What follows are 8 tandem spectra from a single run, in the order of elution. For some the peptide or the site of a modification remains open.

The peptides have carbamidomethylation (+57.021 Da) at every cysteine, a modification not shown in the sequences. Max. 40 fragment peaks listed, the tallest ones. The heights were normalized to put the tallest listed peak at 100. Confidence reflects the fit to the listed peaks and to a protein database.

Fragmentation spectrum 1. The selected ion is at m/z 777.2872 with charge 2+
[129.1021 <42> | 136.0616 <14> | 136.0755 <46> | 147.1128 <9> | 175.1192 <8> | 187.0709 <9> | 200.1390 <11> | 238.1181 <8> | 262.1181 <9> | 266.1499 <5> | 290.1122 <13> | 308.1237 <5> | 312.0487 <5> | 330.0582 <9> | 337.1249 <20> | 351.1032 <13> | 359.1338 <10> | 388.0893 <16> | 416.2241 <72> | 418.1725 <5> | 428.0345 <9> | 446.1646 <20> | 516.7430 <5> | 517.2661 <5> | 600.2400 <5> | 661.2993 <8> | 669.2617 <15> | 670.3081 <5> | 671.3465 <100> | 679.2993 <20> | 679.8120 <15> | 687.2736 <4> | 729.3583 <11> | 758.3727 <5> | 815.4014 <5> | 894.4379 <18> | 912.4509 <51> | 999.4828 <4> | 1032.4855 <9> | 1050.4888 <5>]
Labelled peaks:
136.0755	Y immonium
175.1192	y1
290.1122	b3-H3PO4
388.0893	b3
416.2241	y4
517.2661	y5
671.3465	y7
758.3727	y8
815.4014	y9
894.4379	y10-H2O
912.4509	y10
999.4828	y11
Interpretation: S[+79.9663]GYS[+79.9663]SPGSPGTPGSR
Match probability: 55%
Lower-ranked matches: S[+79.9663]GYSS[+79.9663]PGSPGTPGSR (confidence 20%); SGYS[+79.9663]S[+79.9663]PGSPGTPGSR (confidence 15%); SGY[+79.9663]S[+79.9663]SPGSPGTPGSR (confidence 5%)
Positional isomers that this scan does not fully resolve.

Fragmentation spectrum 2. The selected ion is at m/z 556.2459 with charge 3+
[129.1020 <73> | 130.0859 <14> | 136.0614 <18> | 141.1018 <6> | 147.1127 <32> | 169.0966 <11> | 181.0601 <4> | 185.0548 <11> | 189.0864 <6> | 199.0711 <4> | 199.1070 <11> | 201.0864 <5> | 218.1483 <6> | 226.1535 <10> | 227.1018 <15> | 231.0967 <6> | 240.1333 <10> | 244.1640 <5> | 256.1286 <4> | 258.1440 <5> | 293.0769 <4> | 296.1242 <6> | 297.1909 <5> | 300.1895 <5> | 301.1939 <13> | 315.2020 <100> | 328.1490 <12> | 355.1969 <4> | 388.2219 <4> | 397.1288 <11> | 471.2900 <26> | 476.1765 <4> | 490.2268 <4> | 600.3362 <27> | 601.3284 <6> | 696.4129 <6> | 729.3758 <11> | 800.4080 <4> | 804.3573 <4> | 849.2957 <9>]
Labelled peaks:
129.1020	y1-H2O
130.0859	y1-NH3
141.1018	int. PA-CO
147.1127	y1
169.0966	int. PA
189.0864	a2
199.0711	b2-H2O
199.1070	int. PE-CO
201.0864	int. EA
218.1483	y2
227.1018	int. PE
240.1333	int. EK-H2O
258.1440	int. EK
297.1909	y3-H2O
315.2020	y3
355.1969	int. PEK
471.2900	y5
600.3362	y6
729.3758	y7
800.4080	y8
849.2957	b7-H2O
Interpretation: ESS[+79.9663]PEKEAEEGVPAK
Match probability: 65%
Lower-ranked matches: ES[+79.9663]SPEKEAEEGVPAK (confidence 30%)
Positional isomers that this scan does not fully resolve.
From protein: 17S U2 SnRNP complex component HTATSF1 (EGK_20983, A0A8J8XPK0)
Organism: Macaca mulatta

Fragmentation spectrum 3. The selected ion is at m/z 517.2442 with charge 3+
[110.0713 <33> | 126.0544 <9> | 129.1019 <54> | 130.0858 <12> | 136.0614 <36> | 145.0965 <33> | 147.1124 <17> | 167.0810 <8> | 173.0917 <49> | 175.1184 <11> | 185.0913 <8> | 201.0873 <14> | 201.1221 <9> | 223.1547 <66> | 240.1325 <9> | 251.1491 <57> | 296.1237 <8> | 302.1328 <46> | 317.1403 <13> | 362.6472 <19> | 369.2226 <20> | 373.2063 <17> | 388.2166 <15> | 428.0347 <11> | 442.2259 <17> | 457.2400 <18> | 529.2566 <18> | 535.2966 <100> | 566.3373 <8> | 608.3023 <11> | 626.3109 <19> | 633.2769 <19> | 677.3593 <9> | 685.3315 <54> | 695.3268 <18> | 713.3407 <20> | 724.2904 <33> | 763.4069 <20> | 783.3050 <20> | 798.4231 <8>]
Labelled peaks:
129.1019	y1-H2O
130.0858	y1-NH3
147.1124	y1
173.0917	a2
201.0873	b2
302.1328	a3
362.6472	y6(2+)
373.2063	y3
442.2259	y4-H3PO4
529.2566	b5
608.3023	b6-H2O
626.3109	b6
695.3268	b7-H2O
713.3407	b7
724.2904	y6
Interpretation: AEEKAPSLPSS[+79.9663]PEK
Match probability: 90%
Lower-ranked matches: AEEKAPSLPS[+79.9663]SPEK (confidence 5%)
Positional isomers that this scan does not fully resolve.
Mods: phosphorylation on S11
Theoretical neutral mass: 1548.7073 Da
Bond coverage: 7 of 13
Order not fixed by the main ion series: A1-E2, E3-A5, P9-S11, P12-E13

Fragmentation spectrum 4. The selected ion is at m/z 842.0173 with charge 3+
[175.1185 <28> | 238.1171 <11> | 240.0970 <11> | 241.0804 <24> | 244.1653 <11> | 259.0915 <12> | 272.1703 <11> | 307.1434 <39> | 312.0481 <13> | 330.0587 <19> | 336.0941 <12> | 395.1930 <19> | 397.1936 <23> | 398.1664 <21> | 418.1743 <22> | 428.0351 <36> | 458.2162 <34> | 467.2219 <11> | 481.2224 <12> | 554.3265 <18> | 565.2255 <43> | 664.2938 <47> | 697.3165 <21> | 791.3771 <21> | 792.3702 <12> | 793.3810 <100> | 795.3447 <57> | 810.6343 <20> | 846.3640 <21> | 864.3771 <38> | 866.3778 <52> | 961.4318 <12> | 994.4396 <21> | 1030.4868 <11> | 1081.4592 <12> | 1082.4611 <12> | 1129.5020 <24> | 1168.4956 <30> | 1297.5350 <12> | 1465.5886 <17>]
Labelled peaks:
240.0970	b2-H2O
241.0804	b2-NH3
259.0915	int. EE
307.1434	y2
395.1930	int. PPAE
398.1664	y6(2+)
418.1743	y3-H2O
481.2224	b9-H3PO4(2+)
565.2255	y4
664.2938	y5
795.3447	y6
864.3771	b8-H3PO4
866.3778	y7
961.4318	b9-H3PO4
994.4396	y8
1081.4592	y9
1082.4611	y9 isotope
1168.4956	y10
1297.5350	y11
Interpretation: EQSHAEIS[+79.9663]PPAESSQAMVEECK
Match probability: 75%
Lower-ranked matches: EQS[+79.9663]HAEISPPAESSQAMVEECK (confidence 25%)
Positional isomers that this scan does not fully resolve.

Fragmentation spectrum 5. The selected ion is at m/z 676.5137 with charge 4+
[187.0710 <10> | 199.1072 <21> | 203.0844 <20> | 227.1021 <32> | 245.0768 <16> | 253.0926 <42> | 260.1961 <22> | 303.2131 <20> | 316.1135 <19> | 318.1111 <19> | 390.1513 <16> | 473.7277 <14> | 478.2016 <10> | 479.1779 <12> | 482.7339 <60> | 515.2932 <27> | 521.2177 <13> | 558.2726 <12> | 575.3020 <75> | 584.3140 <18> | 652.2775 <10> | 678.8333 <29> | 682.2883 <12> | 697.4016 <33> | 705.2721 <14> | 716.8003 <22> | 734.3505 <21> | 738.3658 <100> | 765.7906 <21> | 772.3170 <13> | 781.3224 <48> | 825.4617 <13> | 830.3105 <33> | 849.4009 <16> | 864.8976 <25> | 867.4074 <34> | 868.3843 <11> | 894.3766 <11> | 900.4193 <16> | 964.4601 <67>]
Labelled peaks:
187.0710	int. GE
199.1072	int. EP-CO
227.1021	int. EP
253.0926	b2
260.1961	y2
316.1135	int. GEE
390.1513	b3
473.7277	y8-H2O(2+)
479.1779	int. EYGE
482.7339	y8(2+)
558.2726	y5-NH3
575.3020	y5
705.2721	int. PEYGEE
738.3658	y6
849.4009	y7-H2O
867.4074	y7
964.4601	y8
Interpretation: DHHS[+79.9663]THYRAS[+79.9663]EEEPEYGEEIK
Match probability: 30%
Lower-ranked matches: DHHST[+79.9663]HYRAS[+79.9663]EEEPEYGEEIK (confidence 20%); DHHSTHY[+79.9663]RAS[+79.9663]EEEPEYGEEIK (confidence 10%); DHHS[+79.9663]T[+79.9663]HYRASEEEPEYGEEIK (confidence 10%)
Positional isomers that this scan does not fully resolve.

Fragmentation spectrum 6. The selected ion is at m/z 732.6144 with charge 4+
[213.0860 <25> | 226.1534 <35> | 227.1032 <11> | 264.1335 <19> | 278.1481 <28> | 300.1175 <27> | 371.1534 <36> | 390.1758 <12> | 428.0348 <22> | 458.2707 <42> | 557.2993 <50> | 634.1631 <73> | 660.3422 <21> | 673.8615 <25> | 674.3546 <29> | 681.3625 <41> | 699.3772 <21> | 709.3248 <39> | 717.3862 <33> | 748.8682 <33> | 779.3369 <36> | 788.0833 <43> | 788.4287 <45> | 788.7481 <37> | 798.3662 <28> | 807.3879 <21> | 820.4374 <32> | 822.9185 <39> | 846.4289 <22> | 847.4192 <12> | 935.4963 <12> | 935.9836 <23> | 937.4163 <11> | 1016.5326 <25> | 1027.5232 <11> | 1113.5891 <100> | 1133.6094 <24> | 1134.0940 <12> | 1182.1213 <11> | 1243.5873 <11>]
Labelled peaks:
371.1534	b4-H3PO4
557.2993	y10(2+)
674.3546	y12(2+)
699.3772	y6-H2O
717.3862	y6
788.0833	y22(3+)
820.4374	y23(3+)
822.9185	y15(2+)
846.4289	y7
935.4963	y17(2+)
935.9836	b19-H3PO4(2+)
1016.5326	y9
1113.5891	y10
Interpretation: ASET[+79.9663]PPPVAQPKPEAPHPGLEATLQER
Match probability: 65%
Lower-ranked matches: AS[+79.9663]ETPPPVAQPKPEAPHPGLEATLQER (confidence 20%)
Positional isomers that this scan does not fully resolve.
From protein: Coiled-coil and C2 domain-containing protein 1A (CC2D1A, F6YXZ2)
Organism: Macaca mulatta

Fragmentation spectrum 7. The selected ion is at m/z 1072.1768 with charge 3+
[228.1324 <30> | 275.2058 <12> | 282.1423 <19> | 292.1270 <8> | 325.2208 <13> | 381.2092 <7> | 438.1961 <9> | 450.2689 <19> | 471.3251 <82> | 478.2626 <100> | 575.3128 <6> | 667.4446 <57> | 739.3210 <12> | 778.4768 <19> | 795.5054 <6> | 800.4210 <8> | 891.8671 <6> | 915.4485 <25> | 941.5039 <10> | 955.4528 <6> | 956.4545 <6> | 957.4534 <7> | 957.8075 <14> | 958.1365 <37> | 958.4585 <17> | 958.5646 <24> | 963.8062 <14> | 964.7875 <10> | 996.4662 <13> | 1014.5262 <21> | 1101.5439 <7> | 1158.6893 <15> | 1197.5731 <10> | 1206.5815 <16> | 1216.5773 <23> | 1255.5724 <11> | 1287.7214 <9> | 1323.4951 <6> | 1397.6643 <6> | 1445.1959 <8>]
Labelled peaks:
228.1324	b2
275.2058	y2
282.1423	int. PPS
325.2208	int. PVK
381.2092	int. PSPV
438.1961	int. PPGAD
471.3251	y4
478.2626	int. PPSPV
575.3128	int. PPSPVP
667.4446	y6
778.4768	y7-NH3
795.5054	y7
958.5646	y8
996.4662	y28(3+)
1158.6893	y10
1206.5815	y23-H3PO4(2+)
1255.5724	y23(2+)
1287.7214	y11
1445.1959	y28-H3PO4(2+)
Interpretation: VQPPSPVPPGADVSDSS[+79.9663]DDESIYQPVPVKK
Match probability: 30%
Lower-ranked matches: VQPPSPVPPGADVSDS[+79.9663]SDDESIYQPVPVKK (confidence 30%); VQPPSPVPPGADVS[+79.9663]DSSDDESIYQPVPVKK (confidence 25%)
Positional isomers that this scan does not fully resolve.

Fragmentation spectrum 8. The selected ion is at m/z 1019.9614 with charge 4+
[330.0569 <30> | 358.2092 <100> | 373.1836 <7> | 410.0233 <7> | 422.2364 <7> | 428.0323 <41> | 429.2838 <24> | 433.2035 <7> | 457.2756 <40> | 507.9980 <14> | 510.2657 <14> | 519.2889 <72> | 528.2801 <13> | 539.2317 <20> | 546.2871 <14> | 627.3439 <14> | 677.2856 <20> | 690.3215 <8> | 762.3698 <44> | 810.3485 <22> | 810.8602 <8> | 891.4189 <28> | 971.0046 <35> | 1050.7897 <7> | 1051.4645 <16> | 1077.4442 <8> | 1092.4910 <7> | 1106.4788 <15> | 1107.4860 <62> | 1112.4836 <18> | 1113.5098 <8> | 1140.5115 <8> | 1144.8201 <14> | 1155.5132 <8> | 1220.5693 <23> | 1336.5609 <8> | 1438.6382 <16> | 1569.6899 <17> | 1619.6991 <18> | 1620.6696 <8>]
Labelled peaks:
358.2092	int. PFI
373.1836	int. PFQ
422.2364	y3
433.2035	b4
457.2756	int. PFIV
519.2889	y4
528.2801	b5-H2O
546.2871	b5
627.3439	b6-H2O
762.3698	y7
891.4189	y8
1107.4860	y10
1144.8201	y30(3+)
1220.5693	y11
1438.6382	y13
1569.6899	y14
1619.6991	b15-H2O
1620.6696	b15-NH3
Interpretation: STPFIVPSS[+79.9663]PTEQEGRQDKPMDMSMLSEEGGEPFQK
Match probability: 65%
Lower-ranked matches: STPFIVPS[+79.9663]SPTEQEGRQDKPMDMSMLSEEGGEPFQK (confidence 10%); STPFIVPSSPT[+79.9663]EQEGRQDKPMDMSMLSEEGGEPFQK (confidence 10%)
Positional isomers that this scan does not fully resolve.

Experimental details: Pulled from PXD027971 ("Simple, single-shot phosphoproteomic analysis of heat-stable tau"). Species in the dataset: Macaca mulatta and Rattus norvegicus. Recorded for this sample: material: dorsolateral prefrontal cortex; time: 28.6 years of age; age group: aged; extract: heat-stable fraction, TiO2 phosphopeptide enrichment. Proteolysis was carried out with trypsin. MS/MS acquired on Q Exactive.